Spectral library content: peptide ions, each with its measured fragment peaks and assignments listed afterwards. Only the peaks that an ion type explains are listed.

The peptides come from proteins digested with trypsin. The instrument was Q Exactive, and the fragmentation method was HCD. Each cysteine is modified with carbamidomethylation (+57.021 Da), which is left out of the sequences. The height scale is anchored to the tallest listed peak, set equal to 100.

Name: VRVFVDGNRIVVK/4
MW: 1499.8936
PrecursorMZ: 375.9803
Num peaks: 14
120.08 94 immonium F
129.10 47 y1-H2O
130.09 43 y1-NH3
147.11 69 y1
239.15 49 b2-NH3
246.18 25 y2
256.18 46 b2
327.25 18 a3
355.25 40 b3
393.25 22 y7++
443.20 18 int DGNR
450.77 33 y8++
474.32 63 a4
502.32 100 b4
ID confidence: very high, 99%